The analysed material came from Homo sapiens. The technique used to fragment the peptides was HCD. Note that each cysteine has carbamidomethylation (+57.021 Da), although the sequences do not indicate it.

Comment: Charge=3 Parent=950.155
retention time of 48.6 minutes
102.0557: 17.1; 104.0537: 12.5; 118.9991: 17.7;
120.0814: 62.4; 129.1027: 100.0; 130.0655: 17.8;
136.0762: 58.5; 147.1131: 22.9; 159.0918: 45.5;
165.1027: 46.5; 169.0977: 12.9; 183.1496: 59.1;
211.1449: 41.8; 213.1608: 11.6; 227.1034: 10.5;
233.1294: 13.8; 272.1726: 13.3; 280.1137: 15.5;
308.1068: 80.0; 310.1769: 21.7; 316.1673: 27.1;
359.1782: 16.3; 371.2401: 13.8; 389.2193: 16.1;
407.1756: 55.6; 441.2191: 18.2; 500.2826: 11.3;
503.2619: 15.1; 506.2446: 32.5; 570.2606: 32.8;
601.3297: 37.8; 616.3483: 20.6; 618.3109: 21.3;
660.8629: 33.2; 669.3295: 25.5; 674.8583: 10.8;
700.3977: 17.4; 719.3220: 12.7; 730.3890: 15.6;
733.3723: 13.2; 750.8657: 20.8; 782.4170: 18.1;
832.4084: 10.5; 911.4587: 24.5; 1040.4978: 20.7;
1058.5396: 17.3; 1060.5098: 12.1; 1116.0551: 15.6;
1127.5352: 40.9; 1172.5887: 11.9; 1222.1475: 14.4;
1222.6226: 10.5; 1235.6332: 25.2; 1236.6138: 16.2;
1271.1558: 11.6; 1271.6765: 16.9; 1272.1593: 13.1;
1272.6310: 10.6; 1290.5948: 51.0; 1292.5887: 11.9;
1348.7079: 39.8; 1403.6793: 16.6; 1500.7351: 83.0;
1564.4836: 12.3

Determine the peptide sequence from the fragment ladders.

The precursor appears at m/z 950.155 with charge 3+; its neutral mass is 2847.443 Da.

Series: y; read from: C-terminus; start: water plus a proton (19.018):
y1 147.1131: +128.0953 = K
y2 310.1769: +163.0638 = Y
y3 441.2191: +131.0422 = M
y4 570.2606: +129.0415 = E
y5 669.3295: +99.0689 = V
y6 782.4170: +113.0875 = L/I
y7 911.4587: +129.0417 = E
y8 1040.4978: +129.0391 = E
y9 1127.5352: +87.0374 = S
y10 1290.5948: +163.0596 = Y
y11 1403.6793: +113.0845 = L/I
y12 1500.7351: +97.0558 = P
Difference between MH+ and the last y ion: 1347.72 = an open gap

Start at 1.007 (a proton) and follow the b series from the N-terminus:
b2 308.1068: +307.0995 = possibly C(+57.02) + F
b3 407.1756: +99.0688 = V
b4 506.2446: +99.0690 = V
b6 733.3723: +227.1277 = possibly A + R, or L/I + N, or Q + V
b? 1235.6332: +502.2609 = an open gap
b? 1348.7079: +113.0747 = L/I

Partial sequence: (307.0995 Da)VV(227.1277 Da)(502.2609 Da)LPLYSEELVEMYK. L is written for L/I.

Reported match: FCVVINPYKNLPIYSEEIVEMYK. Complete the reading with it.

FC[+57.0215] weighs 307.099, for the gap of 307.0995.
IN weighs 227.127, for the gap of 227.1277.
PYKN weighs 502.254, for the gap of 502.2609.
Its calculated mass is 2847.423 Da, and the precursor gives 2847.443.

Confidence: firm, 99%
Annotated peaks: y1 (147.1131), y2 (310.1769), y3 (441.2191), y4 (570.2606), y5 (669.3295), y6 (782.4170), y7 (911.4587), y8 (1040.4978), y9 (1127.5352), y10 (1290.5948), y11 (1403.6793), y12 (1500.7351), y12++ (750.8657), y17++ (1058.5396), b2 (308.1068), b3 (407.1756), b4 (506.2446), b6 (733.3723), b10 (1235.6332), b10++ (618.3109), b11 (1348.7079), b11++ (674.8583), y1-H2O (129.1027), a2 (280.1137), internal-LP-CO (183.1496), internal-LP (211.1449), internal-VI (213.1608), internal-CVV (359.1782), internal-PYK (389.2193), internal-NPYK (503.2619), internal-PYKNL (616.3483), internal-PIYSEE (719.3220), imm. E (102.0557), imm. M (104.0537), imm. F (120.0814), imm. Y (136.0762)